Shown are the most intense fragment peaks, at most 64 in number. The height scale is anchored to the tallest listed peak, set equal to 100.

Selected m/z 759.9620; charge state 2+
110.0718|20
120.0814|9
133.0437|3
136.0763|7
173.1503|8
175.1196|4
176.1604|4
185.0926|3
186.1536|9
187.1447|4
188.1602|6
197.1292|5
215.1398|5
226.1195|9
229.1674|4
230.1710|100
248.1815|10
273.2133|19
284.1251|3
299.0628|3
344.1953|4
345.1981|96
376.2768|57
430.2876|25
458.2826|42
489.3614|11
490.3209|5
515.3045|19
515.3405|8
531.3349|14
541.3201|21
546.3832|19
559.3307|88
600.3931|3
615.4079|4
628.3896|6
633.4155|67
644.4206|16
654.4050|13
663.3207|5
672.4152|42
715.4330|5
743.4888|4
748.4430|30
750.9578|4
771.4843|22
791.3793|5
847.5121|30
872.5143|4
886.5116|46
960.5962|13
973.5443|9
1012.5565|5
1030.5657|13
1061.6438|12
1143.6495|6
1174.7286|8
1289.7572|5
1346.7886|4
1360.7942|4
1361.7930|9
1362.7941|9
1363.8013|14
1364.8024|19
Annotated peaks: internal LT-CO at 187.14; internal LT-H2O at 197.13; internal LT at 215.14; intact tag at 230.17; b1 at 345.20; y1 at 376.28; a2 at 430.29; b2 at 458.28; y2 at 489.36; b3-H2O at 541.32; y3 at 546.38; b3 at 559.33; y4-H2O at 615.41; y4 at 633.42; a4 at 644.42; b4-H2O at 654.41; b4 at 672.42; a5 at 743.49; y5 at 748.44; prec-H2O 2+ at 750.96; b5 at 771.48; y6 at 847.51; b6 at 886.51; y7 at 960.60; b7 at 973.54; b8-H2O at 1012.56; b8 at 1030.57; y8 at 1061.64; b9 at 1143.65; y9 at 1174.73
Sequences that fit:
- [TMT6plex]-N[Deamidated]LTIVDSGLK[TMT6plex] - 99%
Modifications: a TMT 6/10/11-plex tag on the N-terminus, deamidation on N1 and a TMT 6/10/11-plex tag on K10; Chemical formula: C62[13C]8H121N13[15N]2O21; Error: +1.6 ppm; Matched intensity: 76%; Bonds covered: 9 of 9; Source protein: BDNF/NT-3 growth factors receptor (Ntrk2, P15209); Position in protein: 95-104; Taxon: Mus musculus

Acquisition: Sample: Mus musculus. Sample details: strain: C57BL/6J; material: pancreatic islets.